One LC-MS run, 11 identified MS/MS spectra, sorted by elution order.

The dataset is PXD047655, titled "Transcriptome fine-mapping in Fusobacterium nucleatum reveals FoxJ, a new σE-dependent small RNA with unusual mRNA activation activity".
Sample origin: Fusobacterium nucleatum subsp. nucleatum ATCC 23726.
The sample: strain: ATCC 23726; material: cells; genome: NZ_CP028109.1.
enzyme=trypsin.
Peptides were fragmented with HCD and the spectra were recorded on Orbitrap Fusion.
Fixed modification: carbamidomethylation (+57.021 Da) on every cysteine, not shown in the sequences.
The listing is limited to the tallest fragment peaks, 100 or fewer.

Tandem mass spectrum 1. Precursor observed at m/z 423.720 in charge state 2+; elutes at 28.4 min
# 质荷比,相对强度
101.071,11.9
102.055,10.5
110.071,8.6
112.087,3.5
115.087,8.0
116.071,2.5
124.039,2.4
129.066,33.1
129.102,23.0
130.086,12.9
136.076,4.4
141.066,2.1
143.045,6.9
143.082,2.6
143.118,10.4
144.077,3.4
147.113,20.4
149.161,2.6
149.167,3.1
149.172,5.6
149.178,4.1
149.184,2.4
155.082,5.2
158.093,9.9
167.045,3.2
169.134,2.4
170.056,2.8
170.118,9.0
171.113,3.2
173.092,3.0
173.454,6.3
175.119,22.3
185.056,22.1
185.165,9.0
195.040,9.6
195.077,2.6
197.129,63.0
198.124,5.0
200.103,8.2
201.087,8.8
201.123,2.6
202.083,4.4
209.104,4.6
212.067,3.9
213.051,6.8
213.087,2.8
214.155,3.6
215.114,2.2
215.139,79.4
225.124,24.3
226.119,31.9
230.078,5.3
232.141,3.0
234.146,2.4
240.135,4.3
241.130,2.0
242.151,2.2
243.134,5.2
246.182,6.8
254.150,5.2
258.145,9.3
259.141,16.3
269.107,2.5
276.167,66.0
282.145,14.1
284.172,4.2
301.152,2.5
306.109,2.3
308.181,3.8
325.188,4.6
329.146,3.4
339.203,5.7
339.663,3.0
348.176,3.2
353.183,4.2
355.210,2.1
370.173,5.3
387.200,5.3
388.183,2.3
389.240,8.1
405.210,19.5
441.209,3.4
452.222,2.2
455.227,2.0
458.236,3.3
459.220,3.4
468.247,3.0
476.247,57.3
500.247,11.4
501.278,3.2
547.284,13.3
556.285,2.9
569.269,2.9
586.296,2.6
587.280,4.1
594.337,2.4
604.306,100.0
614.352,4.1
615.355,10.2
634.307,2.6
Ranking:
#1 EIGAAETR, very strong
Chemical formula: C34H59N11O14; Backbone bonds with an ion: 6 of 7; Residues the ladder does not order: E1-I2
What each peak is:
ion	m/z
internal-GA-CO	101.071
a1	102.055
imm R-NH3	112.087
internal-AA-CO	115.087
internal-GA	129.066
internal-AA	143.082
internal-IG-CO	143.118
y1-NH3	158.093
internal-IG	171.113
internal-AE-CO	173.092
y1	175.119
internal-GAA	200.103
internal-AE	201.087
a2	215.139
b2-H2O	225.124
internal-IGA	242.151
b2	243.134
y2-NH3	259.141
y2	276.167
b3-H2O	282.145
internal-GAAE	329.146
b4-H2O	353.183
y3-H2O	387.200
y3-NH3	388.183
y3	405.210
y4-H2O	458.236
y4-NH3	459.220
y4	476.247
y5	547.284
y6-H2O	586.296
y6-NH3	587.280
y6	604.306

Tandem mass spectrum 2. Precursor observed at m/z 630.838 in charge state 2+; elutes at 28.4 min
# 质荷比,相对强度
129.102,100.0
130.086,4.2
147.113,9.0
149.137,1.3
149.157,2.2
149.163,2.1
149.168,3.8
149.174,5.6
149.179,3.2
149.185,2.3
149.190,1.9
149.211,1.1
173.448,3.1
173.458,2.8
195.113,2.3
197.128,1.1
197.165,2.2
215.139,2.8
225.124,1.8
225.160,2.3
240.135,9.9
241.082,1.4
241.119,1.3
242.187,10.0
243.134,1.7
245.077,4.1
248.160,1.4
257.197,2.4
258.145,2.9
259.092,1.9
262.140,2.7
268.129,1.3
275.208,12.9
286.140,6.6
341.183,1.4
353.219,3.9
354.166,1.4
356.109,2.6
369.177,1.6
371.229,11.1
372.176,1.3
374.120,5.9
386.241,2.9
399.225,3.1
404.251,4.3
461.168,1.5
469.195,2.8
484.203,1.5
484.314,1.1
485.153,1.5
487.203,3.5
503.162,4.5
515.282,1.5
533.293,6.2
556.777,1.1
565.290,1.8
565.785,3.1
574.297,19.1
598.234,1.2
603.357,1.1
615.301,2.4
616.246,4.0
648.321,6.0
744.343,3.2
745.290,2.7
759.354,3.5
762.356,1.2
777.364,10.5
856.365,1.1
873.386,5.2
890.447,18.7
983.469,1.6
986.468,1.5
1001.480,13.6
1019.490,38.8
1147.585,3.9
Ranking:
#1 IKEIEDEEKK, very strong
Chemical formula: C54H93N13O21; Backbone bonds with an ion: 9 of 9; Residues the ladder does not order: none
What each peak is:
ion	m/z
y1-H2O	129.102
y1-NH3	130.086
y1	147.113
internal-EI-CO	215.139
internal-EI-H2O	225.124
b2-NH3	225.160
internal-KE-H2O	240.135
internal-EE-H2O	241.082
b2	242.187
internal-EI	243.134
internal-ED	245.077
y2-H2O	257.197
internal-KE	258.145
internal-EE	259.092
y2	275.208
b3-H2O	353.219
internal-EIE-H2O	354.166
internal-EDE-H2O	356.109
b3	371.229
internal-EIE	372.176
internal-EDE	374.120
y3-H2O	386.241
y3	404.251
b4	484.314
internal-EIED	487.203
internal-EDEE	503.162
y4-H2O	515.282
y4	533.293
y9-H2O²⁺	565.290
y9-NH3²⁺	565.785
y9²⁺	574.297
y5	648.321
y6-H2O	759.354
y6	777.364
y7	890.447
b8	986.468
y8-H2O	1001.480
y8	1019.490
y9	1147.585

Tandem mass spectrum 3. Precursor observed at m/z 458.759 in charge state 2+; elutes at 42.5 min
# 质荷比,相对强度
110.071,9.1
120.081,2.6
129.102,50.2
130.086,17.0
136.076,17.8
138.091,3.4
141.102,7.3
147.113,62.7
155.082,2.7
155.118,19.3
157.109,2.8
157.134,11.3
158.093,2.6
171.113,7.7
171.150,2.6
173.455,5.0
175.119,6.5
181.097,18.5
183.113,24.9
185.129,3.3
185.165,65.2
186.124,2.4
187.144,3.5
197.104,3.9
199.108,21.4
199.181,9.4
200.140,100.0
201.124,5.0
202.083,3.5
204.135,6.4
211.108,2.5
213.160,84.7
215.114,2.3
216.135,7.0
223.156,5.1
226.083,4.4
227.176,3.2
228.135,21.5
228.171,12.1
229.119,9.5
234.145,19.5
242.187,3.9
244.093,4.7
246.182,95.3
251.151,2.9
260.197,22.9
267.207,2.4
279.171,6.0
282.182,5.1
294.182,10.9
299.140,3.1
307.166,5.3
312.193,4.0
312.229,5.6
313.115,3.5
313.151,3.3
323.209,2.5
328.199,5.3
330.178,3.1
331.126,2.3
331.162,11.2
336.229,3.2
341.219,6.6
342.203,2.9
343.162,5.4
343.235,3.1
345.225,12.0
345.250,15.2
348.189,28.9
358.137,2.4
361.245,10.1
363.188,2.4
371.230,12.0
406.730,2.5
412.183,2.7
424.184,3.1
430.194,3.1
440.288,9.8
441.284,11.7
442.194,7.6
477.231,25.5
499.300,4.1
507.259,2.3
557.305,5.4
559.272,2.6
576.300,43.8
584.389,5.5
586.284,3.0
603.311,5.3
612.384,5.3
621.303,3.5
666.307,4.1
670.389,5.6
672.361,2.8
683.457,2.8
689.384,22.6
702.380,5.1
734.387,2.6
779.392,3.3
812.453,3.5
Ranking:
#1 NLIVENSK, very strong
Chemical formula: C39H69N11O14; Backbone bonds with an ion: 6 of 7; Residues the ladder does not order: N1-L2
What each peak is:
ion	m/z
y1-H2O	129.102
y1-NH3	130.086
y1	147.113
a2	200.140
b2-NH3	211.108
y2-H2O	216.135
b2	228.135
y2	234.145
internal-ENS-H2O	313.115
b3-H2O	323.209
y3-H2O	330.178
internal-ENS	331.126
y3-NH3	331.162
b3	341.219
internal-IVE	342.203
internal-VEN	343.162
y3	348.189
internal-VENS	430.194
b4	440.288
y4	477.231
y5-NH3	559.272
y5	576.300
y6-NH3	672.361
y6	689.384

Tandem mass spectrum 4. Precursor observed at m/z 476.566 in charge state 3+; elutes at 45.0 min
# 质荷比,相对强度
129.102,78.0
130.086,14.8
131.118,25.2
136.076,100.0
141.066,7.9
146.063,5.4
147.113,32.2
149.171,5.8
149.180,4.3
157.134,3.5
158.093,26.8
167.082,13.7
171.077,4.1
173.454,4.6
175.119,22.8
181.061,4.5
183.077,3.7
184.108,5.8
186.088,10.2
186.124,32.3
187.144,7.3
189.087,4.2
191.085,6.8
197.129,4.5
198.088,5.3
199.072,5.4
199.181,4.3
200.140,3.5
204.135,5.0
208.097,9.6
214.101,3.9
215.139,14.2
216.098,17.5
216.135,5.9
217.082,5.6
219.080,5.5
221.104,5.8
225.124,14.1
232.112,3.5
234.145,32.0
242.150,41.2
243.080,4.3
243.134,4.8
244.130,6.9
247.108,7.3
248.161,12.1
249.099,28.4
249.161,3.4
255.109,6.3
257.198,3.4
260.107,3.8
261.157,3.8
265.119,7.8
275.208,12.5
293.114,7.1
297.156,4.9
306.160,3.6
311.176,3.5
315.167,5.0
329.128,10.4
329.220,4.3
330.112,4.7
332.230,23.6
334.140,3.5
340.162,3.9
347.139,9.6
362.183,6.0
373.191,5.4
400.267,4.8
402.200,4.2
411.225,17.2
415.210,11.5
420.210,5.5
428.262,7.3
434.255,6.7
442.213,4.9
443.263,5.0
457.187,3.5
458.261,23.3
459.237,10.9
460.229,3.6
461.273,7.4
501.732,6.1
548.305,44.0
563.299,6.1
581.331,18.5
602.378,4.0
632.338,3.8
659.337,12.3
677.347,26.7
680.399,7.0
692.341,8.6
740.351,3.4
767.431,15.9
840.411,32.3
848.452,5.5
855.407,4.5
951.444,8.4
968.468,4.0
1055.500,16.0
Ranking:
#1 LQMSQYESEGKK, very strong
Chemical formula: C60H98N16O22S; Backbone bonds with an ion: 10 of 11; Residues the ladder does not order: L1-Q2
What each peak is:
ion	m/z
y1-H2O	129.102
y1-NH3	130.086
imm Y	136.076
y1	147.113
b2-NH3	225.124
b2	242.150
y2-H2O	257.198
y2	275.208
internal-EGK-H2O	297.156
internal-EGK	315.167
internal-QMS-H2O	329.128
y3	332.230
internal-QMS	347.139
b3	373.191
internal-SEGK	402.200
b4-H2O	442.213
y4-H2O	443.263
y4	461.273
y5	548.305
y6-H2O	659.337
y6	677.347
y7	840.411
y8-NH3	951.444
y8	968.468
y9	1055.500

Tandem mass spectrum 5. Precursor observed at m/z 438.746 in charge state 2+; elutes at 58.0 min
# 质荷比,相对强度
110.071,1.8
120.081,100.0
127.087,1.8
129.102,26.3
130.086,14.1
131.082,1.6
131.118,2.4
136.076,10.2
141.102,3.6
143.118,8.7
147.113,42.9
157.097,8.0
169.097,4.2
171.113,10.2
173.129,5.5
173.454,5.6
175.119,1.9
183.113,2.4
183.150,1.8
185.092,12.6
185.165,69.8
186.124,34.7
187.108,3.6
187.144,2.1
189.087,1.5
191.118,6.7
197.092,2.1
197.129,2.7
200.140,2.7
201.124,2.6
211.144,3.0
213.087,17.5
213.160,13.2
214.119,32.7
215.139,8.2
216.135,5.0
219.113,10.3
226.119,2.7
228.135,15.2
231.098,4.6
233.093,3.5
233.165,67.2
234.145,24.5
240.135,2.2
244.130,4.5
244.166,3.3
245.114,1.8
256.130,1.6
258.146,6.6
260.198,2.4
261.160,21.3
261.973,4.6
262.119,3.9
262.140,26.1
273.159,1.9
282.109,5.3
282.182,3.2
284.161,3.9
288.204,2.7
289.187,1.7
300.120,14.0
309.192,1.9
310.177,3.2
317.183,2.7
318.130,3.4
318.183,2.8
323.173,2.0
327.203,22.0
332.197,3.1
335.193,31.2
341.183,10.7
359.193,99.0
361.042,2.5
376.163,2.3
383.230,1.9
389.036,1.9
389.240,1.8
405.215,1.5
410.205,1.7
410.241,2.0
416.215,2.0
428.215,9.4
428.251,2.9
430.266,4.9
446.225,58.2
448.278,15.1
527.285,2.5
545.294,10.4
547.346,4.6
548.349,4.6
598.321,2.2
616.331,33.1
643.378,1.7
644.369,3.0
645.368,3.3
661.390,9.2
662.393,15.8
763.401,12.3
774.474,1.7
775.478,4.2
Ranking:
#1 LFAVSPDK, very strong
Chemical formula: C41H65N9O12; Backbone bonds with an ion: 7 of 7; Residues the ladder does not order: none
What each peak is:
ion	m/z
imm F	120.081
y1-H2O	129.102
y1-NH3	130.086
internal-AV-CO	143.118
y1	147.113
internal-SP-CO	157.097
internal-VS-H2O	169.097
internal-AV	171.113
internal-SP	185.092
internal-VS	187.108
internal-FA-CO	191.118
internal-PD	213.087
internal-FA	219.113
a2	233.165
internal-AVS-H2O	240.135
y2-H2O	244.130
y2-NH3	245.114
internal-AVS	258.146
b2	261.160
y2	262.140
internal-SPD-H2O	282.109
internal-VSP	284.161
internal-SPD	300.120
internal-FAV	318.183
b3	332.197
y3-H2O	341.183
y3	359.193
internal-FAVS	405.215
y4-H2O	428.215
y4	446.225
y5-H2O	527.285
y5	545.294
y6-H2O	598.321
y6	616.331
y7	763.401
Probably mixed in: VINVLTSK [z=2] - b2 213.160, y2 234.145, b3 327.203, y3 335.193, y4 448.278, y5 547.346, y6 661.390, y7 774.474

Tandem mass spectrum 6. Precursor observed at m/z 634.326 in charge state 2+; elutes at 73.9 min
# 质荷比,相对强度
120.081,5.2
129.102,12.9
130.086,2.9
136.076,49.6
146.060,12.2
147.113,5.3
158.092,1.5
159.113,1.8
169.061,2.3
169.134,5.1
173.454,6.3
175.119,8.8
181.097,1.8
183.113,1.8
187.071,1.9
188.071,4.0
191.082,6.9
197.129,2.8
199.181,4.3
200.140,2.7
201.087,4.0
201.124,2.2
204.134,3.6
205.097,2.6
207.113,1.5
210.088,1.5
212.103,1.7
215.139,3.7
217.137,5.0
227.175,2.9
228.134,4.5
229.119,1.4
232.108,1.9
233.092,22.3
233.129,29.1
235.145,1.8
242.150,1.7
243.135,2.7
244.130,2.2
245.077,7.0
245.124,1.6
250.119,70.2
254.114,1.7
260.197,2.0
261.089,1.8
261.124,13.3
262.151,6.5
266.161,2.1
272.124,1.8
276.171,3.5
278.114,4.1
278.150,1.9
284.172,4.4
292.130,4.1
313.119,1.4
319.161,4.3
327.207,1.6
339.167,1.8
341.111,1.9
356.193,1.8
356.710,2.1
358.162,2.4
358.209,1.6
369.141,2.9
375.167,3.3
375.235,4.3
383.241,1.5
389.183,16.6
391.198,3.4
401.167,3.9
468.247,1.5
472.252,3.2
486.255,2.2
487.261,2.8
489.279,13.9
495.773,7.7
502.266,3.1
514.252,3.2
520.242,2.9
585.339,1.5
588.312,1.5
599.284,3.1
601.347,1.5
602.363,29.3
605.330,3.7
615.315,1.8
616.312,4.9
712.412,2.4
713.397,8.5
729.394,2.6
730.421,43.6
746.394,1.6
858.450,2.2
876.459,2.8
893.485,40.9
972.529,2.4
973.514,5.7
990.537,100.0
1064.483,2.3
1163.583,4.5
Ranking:
#1 NYPYQLNISR, very strong
Chemical formula: C57H86N16O17; Backbone bonds with an ion: 8 of 9; Residues the ladder does not order: N1-Y2
What each peak is:
ion	m/z
imm Y	136.076
y1-NH3	158.092
y1	175.119
internal-IS-H2O	183.113
internal-LN-CO	200.140
internal-IS	201.124
internal-LN	228.134
internal-YP-CO	233.129
internal-QL	242.150
y2-NH3	245.124
a2	250.119
b2-NH3	261.089
internal-YP	261.124
y2	262.151
b2	278.114
internal-YQ	292.130
internal-QLN	356.193
y6-H2O²⁺	356.710
y3-NH3	358.209
b3	375.167
y3	375.235
internal-PYQ	389.183
y4-NH3	472.252
y8-NH3²⁺	487.261
y4	489.279
y8²⁺	495.773
internal-PYQL	502.266
y5-NH3	585.339
y5	602.363
internal-PYQLN	616.312
y6-H2O	712.412
y6-NH3	713.397
internal-PYQLNI	729.394
y6	730.421
y7-NH3	876.459
y7	893.485
y8-H2O	972.529
y8-NH3	973.514
y8	990.537

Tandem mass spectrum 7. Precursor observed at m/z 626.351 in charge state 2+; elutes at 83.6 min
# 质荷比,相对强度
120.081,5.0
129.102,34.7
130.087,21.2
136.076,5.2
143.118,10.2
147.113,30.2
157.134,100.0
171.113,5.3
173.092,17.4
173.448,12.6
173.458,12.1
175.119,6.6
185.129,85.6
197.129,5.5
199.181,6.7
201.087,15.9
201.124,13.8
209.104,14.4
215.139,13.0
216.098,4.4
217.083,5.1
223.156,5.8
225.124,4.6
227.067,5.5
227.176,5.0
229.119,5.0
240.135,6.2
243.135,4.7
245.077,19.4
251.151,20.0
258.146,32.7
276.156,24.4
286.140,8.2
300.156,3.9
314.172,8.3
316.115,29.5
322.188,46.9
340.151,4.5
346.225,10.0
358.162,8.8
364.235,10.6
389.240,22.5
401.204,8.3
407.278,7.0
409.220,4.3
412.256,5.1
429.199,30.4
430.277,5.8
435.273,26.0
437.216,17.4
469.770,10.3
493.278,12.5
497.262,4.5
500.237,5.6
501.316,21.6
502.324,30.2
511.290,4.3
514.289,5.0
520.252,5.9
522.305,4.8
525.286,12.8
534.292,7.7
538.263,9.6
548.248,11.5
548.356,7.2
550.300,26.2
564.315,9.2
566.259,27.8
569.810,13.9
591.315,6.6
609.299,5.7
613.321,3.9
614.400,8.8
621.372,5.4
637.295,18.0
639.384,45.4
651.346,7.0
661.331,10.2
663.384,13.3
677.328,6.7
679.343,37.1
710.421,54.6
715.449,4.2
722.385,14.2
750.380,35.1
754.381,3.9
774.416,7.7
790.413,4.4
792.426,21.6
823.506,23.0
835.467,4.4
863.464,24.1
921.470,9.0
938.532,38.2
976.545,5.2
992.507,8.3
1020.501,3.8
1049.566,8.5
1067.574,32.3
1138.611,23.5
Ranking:
#1 LAEDIAHLIEK, very strong
Chemical formula: C56H94N14O18; Backbone bonds with an ion: 10 of 10; Residues the ladder does not order: none
What each peak is:
ion	m/z
y1-H2O	129.102
y1-NH3	130.087
y1	147.113
a2	157.134
internal-AE-CO	173.092
b2	185.129
internal-LI-CO	199.181
internal-AE	201.087
internal-DI-CO	201.124
internal-AH	209.104
internal-IE-CO	215.139
internal-ED-CO	217.083
internal-HL-CO	223.156
internal-IE-H2O	225.124
internal-ED-H2O	227.067
internal-LI	227.176
internal-DI	229.119
internal-IE	243.135
internal-ED	245.077
internal-HL	251.151
y2-H2O	258.146
y2	276.156
internal-DIA	300.156
b3	314.172
internal-AED	316.115
internal-IAH	322.188
internal-EDI-H2O	340.151
internal-EDI	358.162
internal-HLI	364.235
y3	389.240
a4	401.204
y7²⁺	412.256
b4	429.199
internal-IAHL	435.273
internal-DIAH	437.216
y8²⁺	469.770
internal-HLIE	493.278
y4	502.324
y9-H2O²⁺	525.286
y9²⁺	534.292
y10²⁺	569.810
b6	613.321
y5-H2O	621.372
y5	639.384
y6	710.421
a7	722.385
b7	750.380
y7	823.506
a8	835.467
b8	863.464
y8	938.532
b9	976.545
y9-H2O	1049.566
y9	1067.574
y10	1138.611
Probably mixed in: KFGGADTLATSNTIAAAIR [z=3] - y1 175.119, y4 430.277, y5 501.316, y6 614.400, b7 677.328, y7 715.449, b8 790.413

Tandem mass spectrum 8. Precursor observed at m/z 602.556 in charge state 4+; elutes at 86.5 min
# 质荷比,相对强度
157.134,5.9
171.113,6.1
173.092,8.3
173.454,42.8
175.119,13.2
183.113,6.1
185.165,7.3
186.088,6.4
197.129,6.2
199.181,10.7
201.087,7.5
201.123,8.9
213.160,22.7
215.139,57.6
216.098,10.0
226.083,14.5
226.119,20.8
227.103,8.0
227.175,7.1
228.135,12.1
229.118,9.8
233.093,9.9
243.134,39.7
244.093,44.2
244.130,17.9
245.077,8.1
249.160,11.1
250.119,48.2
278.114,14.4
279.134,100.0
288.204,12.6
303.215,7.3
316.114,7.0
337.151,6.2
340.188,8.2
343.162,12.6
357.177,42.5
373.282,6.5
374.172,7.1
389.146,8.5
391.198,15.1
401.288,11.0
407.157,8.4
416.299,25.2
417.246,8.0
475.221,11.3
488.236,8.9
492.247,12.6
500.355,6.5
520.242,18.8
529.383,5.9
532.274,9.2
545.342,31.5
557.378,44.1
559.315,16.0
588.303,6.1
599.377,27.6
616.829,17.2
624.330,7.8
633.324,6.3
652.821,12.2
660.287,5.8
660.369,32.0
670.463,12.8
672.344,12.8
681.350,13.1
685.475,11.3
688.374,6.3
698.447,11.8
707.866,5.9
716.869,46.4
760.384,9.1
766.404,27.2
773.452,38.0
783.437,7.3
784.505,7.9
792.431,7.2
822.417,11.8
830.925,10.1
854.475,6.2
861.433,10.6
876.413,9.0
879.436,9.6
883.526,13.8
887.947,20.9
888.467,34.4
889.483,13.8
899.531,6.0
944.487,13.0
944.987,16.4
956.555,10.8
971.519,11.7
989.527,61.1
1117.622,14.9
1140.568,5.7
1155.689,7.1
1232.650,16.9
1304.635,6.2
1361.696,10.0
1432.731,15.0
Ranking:
#1 LENYLNEVAEDKTDIDELRK, very strong
Chemical formula: C103H167N27O39; Backbone bonds with an ion: 16 of 19; Residues the ladder does not order: L1-E2, T13-D14, R19-K20
What each peak is:
ion	m/z
internal-VA	171.113
internal-AE-CO	173.092
internal-AE	201.087
internal-EV-CO	201.123
a2	215.139
internal-EN-CO	216.098
internal-EN-H2O	226.083
internal-LN	228.135
internal-EV	229.118
b2	243.134
internal-EN	244.093
internal-DK	244.130
internal-ED	245.077
internal-NY-CO	250.119
internal-NY	278.114
y2	303.215
internal-AED	316.114
internal-NEV	343.162
b3	357.177
internal-ENY-H2O	389.146
internal-NYL	391.198
internal-ENY	407.157
y3	416.299
a4	492.247
b4	520.242
y4	545.342
y9²⁺	559.315
y10²⁺	616.829
b5	633.324
y5	660.369
y11-H2O²⁺	672.344
y11²⁺	681.350
y12-H2O²⁺	707.866
y12²⁺	716.869
y13²⁺	766.404
y6	773.452
y14-NH3²⁺	822.417
y14²⁺	830.925
b7	876.413
y15-NH3²⁺	879.436
y15²⁺	887.947
y16²⁺	944.487
y16²⁺ 13C	944.987
y8-H2O	971.519
y8	989.527
y9	1117.622
y10	1232.650
y11	1361.696
y12	1432.731

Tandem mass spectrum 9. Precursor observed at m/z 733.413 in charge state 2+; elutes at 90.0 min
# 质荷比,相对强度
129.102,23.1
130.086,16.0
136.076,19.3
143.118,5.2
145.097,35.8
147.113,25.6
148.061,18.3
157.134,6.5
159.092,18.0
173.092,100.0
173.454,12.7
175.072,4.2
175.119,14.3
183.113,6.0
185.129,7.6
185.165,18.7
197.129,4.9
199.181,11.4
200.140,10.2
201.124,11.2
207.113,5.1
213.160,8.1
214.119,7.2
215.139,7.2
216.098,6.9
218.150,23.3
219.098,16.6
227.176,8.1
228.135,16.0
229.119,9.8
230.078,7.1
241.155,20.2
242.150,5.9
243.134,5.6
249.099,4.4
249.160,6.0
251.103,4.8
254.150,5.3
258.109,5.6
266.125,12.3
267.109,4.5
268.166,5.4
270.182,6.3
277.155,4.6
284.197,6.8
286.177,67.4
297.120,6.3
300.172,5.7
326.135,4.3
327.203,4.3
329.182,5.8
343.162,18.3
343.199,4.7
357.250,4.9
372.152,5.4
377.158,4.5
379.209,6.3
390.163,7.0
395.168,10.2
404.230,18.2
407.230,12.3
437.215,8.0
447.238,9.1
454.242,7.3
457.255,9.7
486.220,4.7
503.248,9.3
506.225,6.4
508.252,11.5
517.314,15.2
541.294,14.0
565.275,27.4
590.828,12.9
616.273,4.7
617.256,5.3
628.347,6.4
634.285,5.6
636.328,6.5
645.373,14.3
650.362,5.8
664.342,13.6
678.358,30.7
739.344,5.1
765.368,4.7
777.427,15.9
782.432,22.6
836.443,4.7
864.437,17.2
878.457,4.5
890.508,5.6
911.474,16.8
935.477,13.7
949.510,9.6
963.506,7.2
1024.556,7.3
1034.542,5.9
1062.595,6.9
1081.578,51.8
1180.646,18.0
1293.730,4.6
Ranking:
#1 TALVGLEHQLWAK, very strong
Chemical formula: C68H108N18O18; Backbone bonds with an ion: 11 of 12; Residues the ladder does not order: T1-A2
What each peak is:
ion	m/z
y1-H2O	129.102
y1-NH3	130.086
a2	145.097
y1	147.113
internal-AL-CO	157.134
imm W	159.092
b2	173.092
internal-AL	185.129
internal-LV-CO	185.165
y2-H2O	200.140
y2-NH3	201.124
internal-LV	213.160
internal-LE-CO	215.139
y2	218.150
internal-QL	242.150
internal-LE	243.134
internal-EH-H2O	249.099
internal-HQ	266.125
internal-EH	267.109
b3-H2O	268.166
internal-LVG	270.182
internal-ALV	284.197
b3	286.177
internal-LW	300.172
internal-EHQ-H2O	377.158
internal-HQL	379.209
internal-EHQ	395.168
y3	404.230
internal-GLEH	437.215
y7-H2O²⁺	447.238
internal-LEHQ	508.252
y4	517.314
y9²⁺	541.294
y10²⁺	590.828
y5-NH3	628.347
y5	645.373
y6	782.432
y7	911.474
b9	949.510
y8	1024.556
b10	1062.595
y9	1081.578
y10	1180.646
y11	1293.730

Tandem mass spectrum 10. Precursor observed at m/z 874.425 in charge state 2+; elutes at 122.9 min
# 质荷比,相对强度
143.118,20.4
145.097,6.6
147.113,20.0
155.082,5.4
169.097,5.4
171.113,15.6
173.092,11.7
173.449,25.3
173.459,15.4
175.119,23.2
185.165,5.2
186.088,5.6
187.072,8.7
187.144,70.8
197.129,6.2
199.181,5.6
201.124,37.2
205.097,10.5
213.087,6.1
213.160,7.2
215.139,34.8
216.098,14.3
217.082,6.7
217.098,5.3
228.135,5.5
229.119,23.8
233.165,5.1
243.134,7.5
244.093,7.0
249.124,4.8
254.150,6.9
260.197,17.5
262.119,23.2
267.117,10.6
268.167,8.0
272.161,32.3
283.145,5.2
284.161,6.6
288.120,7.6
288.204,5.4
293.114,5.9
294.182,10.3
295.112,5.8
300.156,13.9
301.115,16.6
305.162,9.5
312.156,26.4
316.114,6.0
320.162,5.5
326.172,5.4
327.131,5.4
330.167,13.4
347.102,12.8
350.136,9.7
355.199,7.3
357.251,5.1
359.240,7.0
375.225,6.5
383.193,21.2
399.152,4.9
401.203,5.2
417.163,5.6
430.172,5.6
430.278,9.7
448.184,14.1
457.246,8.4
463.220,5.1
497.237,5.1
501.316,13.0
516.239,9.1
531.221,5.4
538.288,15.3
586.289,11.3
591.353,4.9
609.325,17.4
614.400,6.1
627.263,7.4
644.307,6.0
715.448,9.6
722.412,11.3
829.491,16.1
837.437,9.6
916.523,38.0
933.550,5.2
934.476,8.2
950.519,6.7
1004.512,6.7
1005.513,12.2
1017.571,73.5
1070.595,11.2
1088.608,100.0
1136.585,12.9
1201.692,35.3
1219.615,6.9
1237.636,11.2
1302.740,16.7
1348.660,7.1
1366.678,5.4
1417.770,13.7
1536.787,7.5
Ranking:
#1 DLTAEDVAFTVEYFK, strong
Chemical formula: C81H118N16O27; Backbone bonds with an ion: 8 of 14; Residues the ladder does not order: D1-L2, E5-V7, A8-V11
What each peak is:
ion	m/z
y1	147.113
a2	201.124
b2	229.119
y2	294.182
b3-H2O	312.156
b3	330.167
b4-H2O	383.193
b4	401.203
y3	457.246
y4	586.289
b6-H2O	627.263
y8	1004.512

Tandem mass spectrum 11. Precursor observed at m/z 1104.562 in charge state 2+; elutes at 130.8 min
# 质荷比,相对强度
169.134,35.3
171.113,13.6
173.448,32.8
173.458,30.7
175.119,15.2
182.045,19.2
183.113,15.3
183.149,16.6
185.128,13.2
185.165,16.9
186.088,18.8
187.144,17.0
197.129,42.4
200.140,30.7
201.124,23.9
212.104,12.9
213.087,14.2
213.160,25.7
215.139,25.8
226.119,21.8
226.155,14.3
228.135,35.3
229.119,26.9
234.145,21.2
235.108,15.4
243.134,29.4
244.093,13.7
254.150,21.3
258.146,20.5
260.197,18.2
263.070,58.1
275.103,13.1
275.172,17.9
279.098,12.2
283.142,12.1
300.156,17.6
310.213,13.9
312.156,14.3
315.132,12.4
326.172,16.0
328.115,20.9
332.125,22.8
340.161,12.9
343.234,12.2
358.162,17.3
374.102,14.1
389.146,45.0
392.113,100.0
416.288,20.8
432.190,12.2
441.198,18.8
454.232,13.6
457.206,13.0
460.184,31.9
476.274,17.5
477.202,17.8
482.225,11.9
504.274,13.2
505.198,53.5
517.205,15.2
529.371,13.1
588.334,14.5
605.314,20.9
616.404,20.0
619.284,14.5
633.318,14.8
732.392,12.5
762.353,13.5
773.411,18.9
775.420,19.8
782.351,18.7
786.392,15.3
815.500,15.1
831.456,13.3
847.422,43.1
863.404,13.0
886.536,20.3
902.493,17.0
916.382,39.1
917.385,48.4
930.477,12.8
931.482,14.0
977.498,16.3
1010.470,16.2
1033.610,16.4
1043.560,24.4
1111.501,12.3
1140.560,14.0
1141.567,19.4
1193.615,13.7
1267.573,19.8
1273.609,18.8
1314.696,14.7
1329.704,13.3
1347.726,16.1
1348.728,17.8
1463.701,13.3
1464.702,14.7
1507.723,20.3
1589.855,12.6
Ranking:
#1 DM[Oxidation]ELIELNEAFAAQSLGVIK picked at isotope +1, strong
Chemical formula: C97H159N23O33S; Backbone bonds with an ion: 12 of 19; Residues the ladder does not order: D1-M2, E6-L7, N8-A10, A13-Q14, G17-V18, I19-K20
What each peak is:
ion	m/z
y2	260.197
b2	263.070
b3-CH4SO	328.115
b3-H2O	374.102
b3	392.113
y4	416.288
b4-CH4SO	441.198
a4	477.202
b4	505.198
y5	529.371
y6	616.404
y8	815.500
y9	886.536
y10	1033.610
y13	1347.726
y13 13C	1348.728
y15	1589.855